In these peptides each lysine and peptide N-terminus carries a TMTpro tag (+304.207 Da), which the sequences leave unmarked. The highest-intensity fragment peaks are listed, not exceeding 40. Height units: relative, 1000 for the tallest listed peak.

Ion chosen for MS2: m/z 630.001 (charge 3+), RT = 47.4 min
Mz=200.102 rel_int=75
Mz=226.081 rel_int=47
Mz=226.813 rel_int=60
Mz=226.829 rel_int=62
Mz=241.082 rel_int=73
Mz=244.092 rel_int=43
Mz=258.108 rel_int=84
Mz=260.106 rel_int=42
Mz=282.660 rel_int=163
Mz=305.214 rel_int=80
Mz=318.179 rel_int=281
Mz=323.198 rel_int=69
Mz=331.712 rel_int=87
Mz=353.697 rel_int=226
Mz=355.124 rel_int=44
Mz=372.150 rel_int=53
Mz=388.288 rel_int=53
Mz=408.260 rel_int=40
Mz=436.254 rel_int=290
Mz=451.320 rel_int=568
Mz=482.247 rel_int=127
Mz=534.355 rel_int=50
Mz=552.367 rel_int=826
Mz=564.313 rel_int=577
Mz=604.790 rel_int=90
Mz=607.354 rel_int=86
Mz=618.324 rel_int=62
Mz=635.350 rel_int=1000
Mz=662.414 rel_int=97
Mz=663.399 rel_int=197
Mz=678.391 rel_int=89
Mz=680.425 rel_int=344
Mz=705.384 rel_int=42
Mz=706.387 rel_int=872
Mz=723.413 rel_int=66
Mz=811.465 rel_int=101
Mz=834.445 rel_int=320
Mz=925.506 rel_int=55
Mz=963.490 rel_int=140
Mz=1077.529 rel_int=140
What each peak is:
| m/z | ion |
|---|---|
| 200.102 | int. QA |
| 226.081 | int. EN-18 |
| 244.092 | int. EN |
| 258.108 | int. QE |
| 260.106 | int. MQ |
| 305.214 | tag ion |
| 331.712 | y3-18^2 |
| 372.150 | int. QEN |
| 408.260 | a1 |
| 436.254 | b1 |
| 451.320 | y1 |
| 534.355 | y2-18 |
| 552.367 | y2 |
| 564.313 | b2 |
| 607.354 | a3 |
| 618.324 | b3-17 |
| 635.350 | b3 |
| 662.414 | y3-18 |
| 663.399 | y3-17 |
| 678.391 | a4 |
| 680.425 | y3 |
| 706.387 | b4 |
| 811.465 | y4 |
| 834.445 | b5 |
| 925.506 | y5 |
| 963.490 | b6 |
| 1077.529 | b7 |
Proposed peptide: MQAAQENMQTK - 99%
Elemental formula: C66[13C]14H136N18[15N]4O25S2
Monoisotopic mass: 1886.9839 Da
Share of listed intensity explained: 82%
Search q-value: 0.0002
Order taken from the database: none

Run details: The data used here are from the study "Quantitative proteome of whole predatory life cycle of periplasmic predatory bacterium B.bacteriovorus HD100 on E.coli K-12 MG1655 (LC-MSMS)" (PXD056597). In terms of species, the sample is from Bdellovibrio bacteriovorus HD100. Recorded for this sample: strain: HD100 and K-12 MG1655; material: cell pellet; genotype: wild type; medium: Ca/HEPES buffer. Digestion: trypsin. The mass spectrometer was Orbitrap Fusion Lumos.